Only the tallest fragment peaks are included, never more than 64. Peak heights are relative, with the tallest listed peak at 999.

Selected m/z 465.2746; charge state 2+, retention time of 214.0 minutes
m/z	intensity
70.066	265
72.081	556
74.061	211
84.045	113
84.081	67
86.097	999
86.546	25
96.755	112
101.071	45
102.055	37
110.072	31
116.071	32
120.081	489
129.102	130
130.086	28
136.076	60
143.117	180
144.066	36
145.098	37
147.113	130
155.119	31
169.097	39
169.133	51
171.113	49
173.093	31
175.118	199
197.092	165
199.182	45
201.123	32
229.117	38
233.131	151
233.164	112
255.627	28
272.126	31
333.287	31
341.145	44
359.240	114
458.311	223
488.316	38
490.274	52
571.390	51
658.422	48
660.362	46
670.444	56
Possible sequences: {"(ac)-TAGSLVALR": "99%"}
Formula: C40H72N12O13
Monoisotopic mass: 928.5342 Da
Error: +0.5 ppm
Intensity explained: 56%
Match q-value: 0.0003
Observed mass: 928.535 Da
Identified fragments: 86.097 -> imm L/I, 72.081 -> imm V, 458.311 -> y4, 74.061 -> imm T, 175.118 -> y1, 143.117 -> internal VA-CO, 197.092 -> b2-H2O, 359.240 -> y3, 571.390 -> y5, 171.113 -> internal VA, 658.422 -> y6, 341.145 -> b4-H2O, 144.066 -> b1, 116.071 -> a1, 201.123 -> internal SL, 272.126 -> b3

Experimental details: The analysed material came from Trichoplax sp. H2. Sample details: material: whole animals. For digestion, trypsin was used. Instrument = Q Exactive; fragmentation = HCD.